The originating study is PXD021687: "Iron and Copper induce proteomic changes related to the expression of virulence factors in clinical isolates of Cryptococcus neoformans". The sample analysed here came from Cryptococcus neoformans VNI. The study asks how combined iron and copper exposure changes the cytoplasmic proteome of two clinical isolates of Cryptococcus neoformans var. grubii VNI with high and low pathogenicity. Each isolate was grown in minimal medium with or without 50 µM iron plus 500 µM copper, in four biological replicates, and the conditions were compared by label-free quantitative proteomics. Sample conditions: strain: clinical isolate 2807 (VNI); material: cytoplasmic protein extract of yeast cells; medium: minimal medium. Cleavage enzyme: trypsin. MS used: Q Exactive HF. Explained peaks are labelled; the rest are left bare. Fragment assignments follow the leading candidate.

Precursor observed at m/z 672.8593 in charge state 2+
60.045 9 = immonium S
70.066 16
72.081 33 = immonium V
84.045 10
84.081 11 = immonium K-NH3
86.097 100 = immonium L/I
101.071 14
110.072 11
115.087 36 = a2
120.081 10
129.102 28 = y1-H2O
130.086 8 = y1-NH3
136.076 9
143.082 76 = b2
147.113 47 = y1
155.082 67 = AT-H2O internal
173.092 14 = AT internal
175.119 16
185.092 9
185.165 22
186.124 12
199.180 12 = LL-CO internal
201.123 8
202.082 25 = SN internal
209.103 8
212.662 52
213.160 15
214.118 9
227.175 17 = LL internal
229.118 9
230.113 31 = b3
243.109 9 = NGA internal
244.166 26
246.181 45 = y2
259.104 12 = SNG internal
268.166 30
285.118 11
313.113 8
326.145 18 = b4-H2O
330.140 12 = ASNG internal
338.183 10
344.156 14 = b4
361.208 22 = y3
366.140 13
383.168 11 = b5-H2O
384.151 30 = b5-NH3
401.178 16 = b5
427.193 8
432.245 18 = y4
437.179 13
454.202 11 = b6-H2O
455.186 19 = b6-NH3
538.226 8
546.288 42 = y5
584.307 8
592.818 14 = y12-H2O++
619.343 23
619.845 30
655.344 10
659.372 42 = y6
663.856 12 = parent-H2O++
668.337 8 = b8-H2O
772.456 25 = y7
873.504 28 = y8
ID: AASNGATLLNADVK, very strong
Modified residues: none | Formula: C56H97N17O21 | Mass error: -0.3 ppm | Share of listed intensity explained: 68% | Backbone bonds with an ion: 12 of 13 | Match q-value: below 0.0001 | Source protein: N,N-dimethylglycine oxidase (CNAG_01046, J9VNU4) | Position in protein: 160-173 | Measured neutral mass: 1343.704 Da